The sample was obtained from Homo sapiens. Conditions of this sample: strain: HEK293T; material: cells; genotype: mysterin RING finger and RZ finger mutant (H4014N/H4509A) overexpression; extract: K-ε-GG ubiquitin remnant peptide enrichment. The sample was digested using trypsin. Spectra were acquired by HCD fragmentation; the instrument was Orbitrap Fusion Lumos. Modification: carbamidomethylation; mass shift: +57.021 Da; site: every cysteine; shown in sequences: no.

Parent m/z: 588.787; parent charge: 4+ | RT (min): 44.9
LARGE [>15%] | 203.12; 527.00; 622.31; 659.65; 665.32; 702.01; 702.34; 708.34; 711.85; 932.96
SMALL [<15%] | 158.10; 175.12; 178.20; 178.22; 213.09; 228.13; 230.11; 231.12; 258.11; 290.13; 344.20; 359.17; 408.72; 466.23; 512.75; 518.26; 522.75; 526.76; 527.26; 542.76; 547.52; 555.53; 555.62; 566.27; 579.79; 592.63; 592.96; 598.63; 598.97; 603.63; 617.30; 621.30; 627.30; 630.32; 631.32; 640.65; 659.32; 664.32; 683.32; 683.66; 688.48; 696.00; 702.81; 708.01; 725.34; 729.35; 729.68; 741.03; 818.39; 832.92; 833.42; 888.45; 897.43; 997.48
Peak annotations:
- 175.12: y1
- 344.20: y5 2+
- 408.72: y6 2+
- 466.23: y7 2+
- 566.27: y9 2+
- 630.32: y10 2+
- 711.85: y11 2+
- 832.92: y12 2+
- 555.62: y12 3+
- 897.43: y13 2+
- 598.63: y13 3+
- 932.96: y14 2+
- 622.31: y14 3+
- 997.48: y15 2+
- 665.32: y15 3+
- 708.01: y16 3+
- 741.03: y17 3+
- 231.12: b2
- 359.17: b3
- 683.66: b16 3+
- 888.45: y13-H2O 2+
- 702.34: b11-H2O 2+
- 203.12: a2
- 228.13: int VQ
- 230.11: int QE-CO
- 258.11: int QE
- 598.97: y13 3+ isotope
- 708.34: y16 3+ isotope
- 833.42: y12 2+ isotope
Interpretation: MVQEAEK[GG]YKAEDEVQRER - 99%
Mods: a diglycine remnant of ubiquitin on K7; Calculated mass: 2351.1176 Da; Share of listed intensity explained: 64%; Source protein: Heat shock 70 kDa protein 1A (HSPA1A, P0DMV8); Location: 518-535; Taxon: Homo sapiens; Observed mass: 2351.119 Da